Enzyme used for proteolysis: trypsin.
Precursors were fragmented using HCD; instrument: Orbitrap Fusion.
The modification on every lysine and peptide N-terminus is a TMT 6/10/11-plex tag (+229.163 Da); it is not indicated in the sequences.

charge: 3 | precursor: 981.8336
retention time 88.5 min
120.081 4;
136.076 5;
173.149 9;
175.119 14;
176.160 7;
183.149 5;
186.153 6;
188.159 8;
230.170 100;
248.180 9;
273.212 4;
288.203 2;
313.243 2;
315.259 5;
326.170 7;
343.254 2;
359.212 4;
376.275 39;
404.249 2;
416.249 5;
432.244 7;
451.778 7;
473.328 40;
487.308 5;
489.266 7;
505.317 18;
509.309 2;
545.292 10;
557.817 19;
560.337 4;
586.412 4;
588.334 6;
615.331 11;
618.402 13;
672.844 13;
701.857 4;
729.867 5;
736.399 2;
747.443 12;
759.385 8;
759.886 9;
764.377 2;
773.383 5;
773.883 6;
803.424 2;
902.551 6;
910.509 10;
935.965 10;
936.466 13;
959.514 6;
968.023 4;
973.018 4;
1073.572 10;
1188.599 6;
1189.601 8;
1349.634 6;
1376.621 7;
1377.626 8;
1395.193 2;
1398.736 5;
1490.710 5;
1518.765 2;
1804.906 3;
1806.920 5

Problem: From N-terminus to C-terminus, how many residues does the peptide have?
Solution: 19 amino acid residues.

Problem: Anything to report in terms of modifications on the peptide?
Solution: No modifications to list.

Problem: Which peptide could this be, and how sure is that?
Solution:
#1 WEKPDDDGGSPIDYYEIEK (99%)

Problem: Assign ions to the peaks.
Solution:
| m/z | ion |
|---|---|
| 136.076 | imm. Y |
| 230.170 | whole tag |
| 326.170 | PID internal |
| 376.275 | y1 |
| 416.249 | b1 |
| 451.778 | b3^2+ |
| 487.308 | y2-H2O |
| 505.317 | y2 |
| 545.292 | b2 |
| 557.817 | b5^2+ |
| 615.331 | b6^2+ |
| 618.402 | y3 |
| 672.844 | b7^2+ |
| 729.867 | b9^2+ |
| 747.443 | y4 |
| 764.377 | b10-H2O^2+ |
| 773.383 | b10^2+ |
| 773.883 | b10^2+ isotope |
| 902.551 | b3 |
| 910.509 | y5 |
| 935.965 | b13^2+ |
| 936.466 | b13^2+ isotope |
| 1073.572 | y6 |
| 1188.599 | y7 |
| 1189.601 | y7 isotope |
| 1398.736 | y9 |

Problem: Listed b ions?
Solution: b1, b2, b3, b5, b6, b7, b9, b10 and b13.

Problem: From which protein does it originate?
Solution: Bent, isoform F (bt, D1YSG0), residues 3615 to 3633.

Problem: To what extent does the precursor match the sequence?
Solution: Compared with the calculated m/z (981.8337), the error amounts to -0.2 ppm.